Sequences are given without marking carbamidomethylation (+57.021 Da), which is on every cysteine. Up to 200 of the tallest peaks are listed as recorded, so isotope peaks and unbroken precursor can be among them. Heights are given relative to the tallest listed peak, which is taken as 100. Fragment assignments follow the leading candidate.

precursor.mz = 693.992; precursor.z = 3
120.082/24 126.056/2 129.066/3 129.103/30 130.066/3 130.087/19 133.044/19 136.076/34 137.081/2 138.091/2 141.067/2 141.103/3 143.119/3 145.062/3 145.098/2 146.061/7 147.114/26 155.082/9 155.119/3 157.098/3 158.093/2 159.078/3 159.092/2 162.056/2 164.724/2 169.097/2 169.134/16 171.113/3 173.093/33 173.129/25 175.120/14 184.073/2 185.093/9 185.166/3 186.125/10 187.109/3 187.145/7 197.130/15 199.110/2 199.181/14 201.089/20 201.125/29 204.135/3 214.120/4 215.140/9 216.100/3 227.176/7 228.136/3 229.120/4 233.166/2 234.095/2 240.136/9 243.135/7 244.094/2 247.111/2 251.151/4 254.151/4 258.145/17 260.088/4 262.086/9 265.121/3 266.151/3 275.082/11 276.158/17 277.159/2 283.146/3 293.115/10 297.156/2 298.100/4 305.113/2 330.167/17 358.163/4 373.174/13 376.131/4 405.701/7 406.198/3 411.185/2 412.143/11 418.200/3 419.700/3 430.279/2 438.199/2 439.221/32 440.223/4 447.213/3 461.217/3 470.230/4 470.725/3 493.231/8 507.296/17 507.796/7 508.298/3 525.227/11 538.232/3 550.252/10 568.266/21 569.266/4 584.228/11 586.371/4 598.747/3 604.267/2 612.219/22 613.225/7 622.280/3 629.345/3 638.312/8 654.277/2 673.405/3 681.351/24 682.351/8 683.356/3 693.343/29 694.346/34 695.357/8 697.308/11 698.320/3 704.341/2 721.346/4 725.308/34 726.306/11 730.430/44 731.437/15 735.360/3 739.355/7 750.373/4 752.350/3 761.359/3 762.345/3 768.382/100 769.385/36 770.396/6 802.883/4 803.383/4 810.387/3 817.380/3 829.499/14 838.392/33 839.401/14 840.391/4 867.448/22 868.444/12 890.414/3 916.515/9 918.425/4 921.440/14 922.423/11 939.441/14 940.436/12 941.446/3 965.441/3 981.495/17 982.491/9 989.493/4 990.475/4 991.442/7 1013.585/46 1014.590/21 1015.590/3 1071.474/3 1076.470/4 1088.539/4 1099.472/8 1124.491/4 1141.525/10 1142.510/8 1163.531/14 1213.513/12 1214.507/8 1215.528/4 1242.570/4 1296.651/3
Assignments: 147.114 = y_1, 276.158 = y_2, 439.221 = y_3, 568.266 = y_4, 681.351 = y_5, 768.382 = y_6, 867.448 = y_7, 981.495 = y_8, 1141.525 = y_9, 1242.570 = y_10, 201.089 = b_2, 612.219 = b_5, 725.308 = b_6, 838.392 = b_7, 419.700 = b_7++, 939.441 = b_8, 470.230 = b_8++, 1099.472 = b_9, 1213.513 = b_10, 129.103 = y_1-H2O, 130.087 = y_1-NH3, 258.145 = y_2-H2O, 550.252 = y_4-H2O, 750.373 = y_6-H2O, 1124.491 = y_9-NH3, 298.100 = b_3-NH3, 411.185 = b_7-NH3++, 921.440 = b_8-H2O, 922.423 = b_8-NH3, 461.217 = b_8-H2O++, 598.747 = b_10-NH3++, 173.093 = a_2, 584.228 = a_5, 697.308 = a_6, 1071.474 = a_9, 169.097 = internal-VS-H2O, 173.129 = internal-SL-CO, 186.125 = internal-NV-CO, 187.109 = internal-VS, 187.145 = internal-LT-CO, 197.130 = internal-LT-H2O, 199.181 = internal-IL-CO, 201.125 = internal-SL, 214.120 = internal-NV, 215.140 = internal-LT, 216.100 = internal-EN-CO, 227.176 = internal-IL, 243.135 = internal-LE, 244.094 = internal-EN, 251.151 = internal-HI, 262.086 = internal-TC, 265.121 = internal-EY-CO, 275.082 = internal-NC, 293.115 = internal-EY, 330.167 = internal-SLE, 376.131 = internal-TCN, 406.198 = internal-LEY, 412.143 = internal-NCH, 493.231 = internal-SLEY, 525.227 = internal-NCHI, 133.044 = Imm-C(cam), 136.076 = Imm-Y, 137.081 = Imm-Y isotope, 277.159 = y_2 isotope, 440.223 = y_3 isotope, 569.266 = y_4 isotope, 613.225 = b_5 isotope, 682.351 = y_5 isotope, 683.356 = y_5 2nd isotope, 726.306 = b_6 isotope, 769.385 = y_6 isotope, 839.401 = b_7 isotope, 868.444 = y_7 isotope, 940.436 = b_8 isotope, 941.446 = b_8 2nd isotope, 982.491 = y_8 isotope, 1214.507 = b_10 isotope
Matches: {"AENCHILTCNVSLEYEK": "99%"}
Formula: C87H138N24O31S2 | Monoisotopic mass: 2078.9401 Da | Intensity explained: 63% | Backbone bonds with an ion: 13 of 16 | Neutral mass: 2078.954 Da

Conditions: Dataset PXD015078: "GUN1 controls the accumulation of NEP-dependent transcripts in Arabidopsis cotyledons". This sample is of Arabidopsis thaliana origin. Recorded for this sample: strain: Col-0; genotype: wild type; material: seedlings (cotyledons); treatment: lincomycin; time: 6 days after sowing; extract: soluble protein fraction. Protein cleavage by trypsin. Data acquired on Q Exactive.